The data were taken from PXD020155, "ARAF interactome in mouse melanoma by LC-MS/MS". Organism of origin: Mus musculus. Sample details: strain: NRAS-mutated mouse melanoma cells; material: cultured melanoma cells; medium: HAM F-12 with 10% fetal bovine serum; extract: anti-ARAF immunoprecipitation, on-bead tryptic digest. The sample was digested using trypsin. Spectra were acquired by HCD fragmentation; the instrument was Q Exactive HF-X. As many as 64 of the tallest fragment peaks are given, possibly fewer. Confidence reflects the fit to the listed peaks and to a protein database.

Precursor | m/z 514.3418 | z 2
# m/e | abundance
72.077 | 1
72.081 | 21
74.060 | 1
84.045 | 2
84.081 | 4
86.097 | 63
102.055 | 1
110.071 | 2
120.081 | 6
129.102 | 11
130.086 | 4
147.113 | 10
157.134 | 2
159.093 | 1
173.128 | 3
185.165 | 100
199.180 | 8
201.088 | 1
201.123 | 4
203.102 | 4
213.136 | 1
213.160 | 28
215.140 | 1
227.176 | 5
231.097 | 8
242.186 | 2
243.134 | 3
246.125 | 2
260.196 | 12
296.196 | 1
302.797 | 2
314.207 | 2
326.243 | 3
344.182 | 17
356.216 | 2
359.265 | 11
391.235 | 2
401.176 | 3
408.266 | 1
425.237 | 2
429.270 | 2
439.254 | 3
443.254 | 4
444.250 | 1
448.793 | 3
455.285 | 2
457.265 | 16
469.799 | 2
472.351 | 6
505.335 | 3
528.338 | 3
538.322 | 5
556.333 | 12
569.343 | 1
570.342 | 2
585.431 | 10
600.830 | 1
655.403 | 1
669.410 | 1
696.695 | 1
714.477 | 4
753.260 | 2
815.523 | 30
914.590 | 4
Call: LVTELLVLK
Est. probability: 99%
Calculated mass: 1026.6689 Da
Precursor mass error: +0.2 ppm
Intensity explained: 91%
Backbone bonds with an ion: 8 of 8
From protein: MKIAA0706 protein (Kif1c, Q6A011)
Measured neutral mass: 1026.669 Da
Assigned peaks:
y1	147.113
y2	260.196
y3	359.265
y4	472.351
y5	585.431
y6	714.477
y7	815.523
y7²⁺	408.266
y8	914.590
b2	213.160
b3	314.207
b4	443.254
b5	556.333
y1-H2O	129.102
y1-NH3	130.086
y2-H2O	242.186
y8-H2O²⁺	448.793
b3-H2O	296.196
b4-H2O	425.237
b5-H2O	538.322
a2	185.165
a5	528.338
precursor-H2O²⁺	505.335
int VT-CO	173.128
int LL-CO	199.180
int VT	201.123
int TE-CO	203.102
int EL-CO	215.140
int LL	227.176
int TE	231.097
int EL	243.134
int LLV	326.243
int TEL	344.182
int ELL	356.216
int ELLV	455.285
int TELL	457.265
Imm-V	72.081
Imm-T	74.060
Imm-E-H2O	84.045
Imm-K-NH3	84.081
Imm-L/I	86.097
Imm-E	102.055